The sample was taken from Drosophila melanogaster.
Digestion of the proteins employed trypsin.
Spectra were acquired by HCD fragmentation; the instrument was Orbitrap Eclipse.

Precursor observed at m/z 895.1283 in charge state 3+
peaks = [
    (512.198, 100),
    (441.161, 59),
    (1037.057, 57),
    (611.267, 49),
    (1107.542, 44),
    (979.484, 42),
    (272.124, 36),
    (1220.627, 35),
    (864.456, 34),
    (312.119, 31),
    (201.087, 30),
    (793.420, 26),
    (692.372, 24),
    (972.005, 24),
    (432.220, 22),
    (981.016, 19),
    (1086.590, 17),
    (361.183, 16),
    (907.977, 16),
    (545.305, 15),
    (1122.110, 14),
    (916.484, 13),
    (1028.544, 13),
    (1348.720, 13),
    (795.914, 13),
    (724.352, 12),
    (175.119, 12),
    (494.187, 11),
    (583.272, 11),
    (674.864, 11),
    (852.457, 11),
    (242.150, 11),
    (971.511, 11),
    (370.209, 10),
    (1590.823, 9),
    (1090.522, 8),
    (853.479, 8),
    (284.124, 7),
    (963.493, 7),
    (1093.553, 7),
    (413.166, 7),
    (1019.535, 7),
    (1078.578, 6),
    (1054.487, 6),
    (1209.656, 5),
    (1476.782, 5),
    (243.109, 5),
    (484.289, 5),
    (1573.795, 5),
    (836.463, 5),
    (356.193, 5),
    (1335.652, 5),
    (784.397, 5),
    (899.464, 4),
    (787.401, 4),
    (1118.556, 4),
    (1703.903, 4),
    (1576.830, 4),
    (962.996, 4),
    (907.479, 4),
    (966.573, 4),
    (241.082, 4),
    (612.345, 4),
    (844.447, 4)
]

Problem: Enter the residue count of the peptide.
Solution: Peptide length = 24 residues.

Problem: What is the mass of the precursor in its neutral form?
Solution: Take the m/z, subtract 1.00728, multiply what remains by 3, and you get 2682.363 Da.

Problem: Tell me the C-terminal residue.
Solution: The residue is arginine (R).

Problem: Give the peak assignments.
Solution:
175.119: y1
361.183: y3
432.220: y4
545.305: y5
692.372: y6
793.420: y7
864.456: y8
979.484: y9
1107.542: y10
1220.627: y11
1348.720: y12
674.864: y12^2
1476.782: y13
1590.823: y14
795.914: y14^2
1703.903: y15
852.457: y15^2
916.484: y16^2
1037.057: y18^2
1086.590: y19^2
1122.110: y20^2
241.082: b2
312.119: b3
441.161: b4
512.198: b5
611.267: b6
724.352: b7
1093.553: b10
1335.652: b12
1576.830: b14
1090.522: y10-NH3
1573.795: y14-NH3
787.401: y14-NH3^2
907.479: y16-H2O^2
907.977: y16-NH3^2
971.511: y17-H2O^2
972.005: y17-NH3^2
1028.544: y18-NH3^2
494.187: b5-H2O
284.124: a3
413.166: a4
583.272: a6
201.087: internal-EA
242.150: internal-LQ
243.109: internal-NQ
272.124: internal-AEA
356.193: internal-QLN
370.209: internal-LQQ
484.289: internal-LNQK

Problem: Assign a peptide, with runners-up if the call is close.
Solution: (pyro)-QEAEAVLQQLNQKLQDATFLAGER [high]

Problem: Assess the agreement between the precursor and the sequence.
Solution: Expected m/z 895.1277; deviation +0.7 ppm.

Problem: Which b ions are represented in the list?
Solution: b2, b3, b4, b5, b6, b7, b10, b12 and b14.

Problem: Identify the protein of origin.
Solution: Elongation factor 1-gamma (eEF1gamma, Q9NJH0), residues 129 to 152.